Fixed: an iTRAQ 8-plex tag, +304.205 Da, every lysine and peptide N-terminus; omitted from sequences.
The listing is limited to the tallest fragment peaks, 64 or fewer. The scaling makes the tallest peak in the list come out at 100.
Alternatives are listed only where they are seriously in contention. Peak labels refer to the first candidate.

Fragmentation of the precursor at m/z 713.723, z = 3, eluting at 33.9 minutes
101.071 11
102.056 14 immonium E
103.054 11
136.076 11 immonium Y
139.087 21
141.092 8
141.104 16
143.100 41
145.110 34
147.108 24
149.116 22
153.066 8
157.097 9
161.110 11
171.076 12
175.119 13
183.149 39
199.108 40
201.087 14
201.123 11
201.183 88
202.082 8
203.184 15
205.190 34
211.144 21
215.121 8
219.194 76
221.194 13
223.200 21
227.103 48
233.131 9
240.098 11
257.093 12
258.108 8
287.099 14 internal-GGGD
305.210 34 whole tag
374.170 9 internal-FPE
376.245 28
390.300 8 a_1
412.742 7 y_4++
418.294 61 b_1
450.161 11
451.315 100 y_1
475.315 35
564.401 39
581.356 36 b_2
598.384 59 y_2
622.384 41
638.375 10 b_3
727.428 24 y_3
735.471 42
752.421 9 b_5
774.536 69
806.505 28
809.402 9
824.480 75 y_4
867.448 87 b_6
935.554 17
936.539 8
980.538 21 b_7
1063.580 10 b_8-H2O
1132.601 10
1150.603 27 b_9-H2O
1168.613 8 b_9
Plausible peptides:
  LYGGGDLTSFPEFK: very strong, 99%
PTMs: only the fixed ones
Chemical formula: C86[13C]14H151N21[15N]2O28
Calculated monoisotopic mass: 2138.1509 Da
Explained intensity: 37%

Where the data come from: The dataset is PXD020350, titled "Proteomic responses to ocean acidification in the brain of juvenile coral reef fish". Material from Acanthochromis polyacanthus was analysed. Experimental condition: material: whole brain; time: juvenile, 5 weeks old; extract: protein, tryptic peptides, SCX fractionated; mixed channels: control and elevated CO2 (short-term, long-term, inter-generational) for sensitive and tolerant parental phenotypes. The digesting enzyme was trypsin. The data come from Q Exactive HF.